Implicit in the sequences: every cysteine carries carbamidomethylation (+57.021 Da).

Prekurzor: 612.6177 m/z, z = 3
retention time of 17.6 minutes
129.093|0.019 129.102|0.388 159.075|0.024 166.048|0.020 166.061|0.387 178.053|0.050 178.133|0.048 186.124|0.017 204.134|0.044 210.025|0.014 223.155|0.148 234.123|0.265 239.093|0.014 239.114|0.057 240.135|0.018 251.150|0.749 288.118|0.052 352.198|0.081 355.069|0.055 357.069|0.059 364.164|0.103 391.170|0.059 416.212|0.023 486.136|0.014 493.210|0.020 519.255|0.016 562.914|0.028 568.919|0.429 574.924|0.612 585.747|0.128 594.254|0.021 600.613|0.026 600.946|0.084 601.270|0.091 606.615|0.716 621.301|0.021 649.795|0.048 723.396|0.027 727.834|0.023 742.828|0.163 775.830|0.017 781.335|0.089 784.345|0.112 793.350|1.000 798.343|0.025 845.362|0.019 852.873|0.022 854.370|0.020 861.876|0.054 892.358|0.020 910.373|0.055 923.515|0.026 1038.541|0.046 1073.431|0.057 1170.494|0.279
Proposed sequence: IHTGEKPYECKECGK
Confidence: 50%
Also possible: LHTGEKPYECKECGK, probability 50%
The sequence fits with Ile and with Leu.
Measured neutral mass: 1834.831 Da
Peak assignments, taking the likeliest candidate: y1-H2O+ 129.102 | TG internal 159.075 | y2-H2O+ 186.124 | y2+ 204.134 | a2+ 223.155 | HT internal 239.114 | b2+ 251.150 | TGE internal 288.118 | b3+ 352.198 | y3+ 364.164 | y6++ 391.170 | TGEK internal 416.212 | y4+ 493.210 | b9-H2O++ 519.255 | y14+++ 574.924 | y9++ 585.747 | p-H2O+++ 606.615 | y5+ 621.301 | y10++ 649.795 | b12-H2O++ 727.834 | y12++ 742.828 | y6+ 781.335 | y13-H2O++ 784.345 | y13++ 793.350 | b14++ 845.362 | y14-H2O++ 852.873 | y14++ 861.876 | y7-H2O+ 892.358 | y7+ 910.373 | y8+ 1073.431 | y9+ 1170.494

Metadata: The specimen is from Homo sapiens. Sample conditions: strain: HEK293T; material: cells; genotype: FLAG-KAP1 overexpression. The digestion used trypsin. How were the spectra acquired? On Q Exactive, using HCD.